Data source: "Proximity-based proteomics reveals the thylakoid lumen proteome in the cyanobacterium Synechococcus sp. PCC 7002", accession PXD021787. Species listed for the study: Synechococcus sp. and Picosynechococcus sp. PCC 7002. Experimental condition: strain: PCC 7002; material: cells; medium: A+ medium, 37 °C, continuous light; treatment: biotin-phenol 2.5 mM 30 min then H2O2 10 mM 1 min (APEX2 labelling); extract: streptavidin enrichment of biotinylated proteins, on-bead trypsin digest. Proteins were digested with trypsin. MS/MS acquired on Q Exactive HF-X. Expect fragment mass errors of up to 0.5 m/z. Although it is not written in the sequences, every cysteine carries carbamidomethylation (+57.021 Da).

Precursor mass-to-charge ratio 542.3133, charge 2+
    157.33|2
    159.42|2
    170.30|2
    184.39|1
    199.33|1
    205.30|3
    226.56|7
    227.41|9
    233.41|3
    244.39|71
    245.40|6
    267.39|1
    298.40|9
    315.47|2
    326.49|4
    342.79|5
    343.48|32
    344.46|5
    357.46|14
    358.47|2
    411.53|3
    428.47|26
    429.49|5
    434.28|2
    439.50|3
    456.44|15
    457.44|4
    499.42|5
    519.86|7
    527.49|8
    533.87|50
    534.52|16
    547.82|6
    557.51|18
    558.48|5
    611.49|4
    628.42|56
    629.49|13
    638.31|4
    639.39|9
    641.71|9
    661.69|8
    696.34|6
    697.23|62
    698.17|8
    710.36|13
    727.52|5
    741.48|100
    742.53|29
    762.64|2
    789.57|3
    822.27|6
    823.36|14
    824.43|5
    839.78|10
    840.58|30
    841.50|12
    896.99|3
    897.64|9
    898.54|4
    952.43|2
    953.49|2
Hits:
1) WGVLAEALPK - firm
Mods: none | Calculated mass: 1082.6124 Da | Mass error: -0.4 ppm | Backbone bonds with an ion: 6 of 9 | Protein: Bifunctional protein GlmU (glmU, B1XLT6) | Measured neutral mass: 1082.612 Da | Order not fixed by the main ion series: G2-V3, L8-K10
Explained peaks:
m/z 244.39: y2 or b2
m/z 343.48: b3
m/z 357.46: y3
m/z 358.47: y3 M+1
m/z 411.53: y4-NH3
m/z 428.47: y4
m/z 429.49: y4 M+1
m/z 456.44: b4
m/z 457.44: b4 M+1
m/z 499.42: a5
m/z 527.49: b5
m/z 557.51: y5
m/z 558.48: y5 M+1
m/z 611.49: y6-NH3
m/z 628.42: y6
m/z 629.49: y6 M+1
m/z 727.52: b7
m/z 741.48: y7
m/z 742.53: y7 M+1
m/z 840.58: y8 or b8
m/z 897.64: y9
m/z 898.54: y9 M+1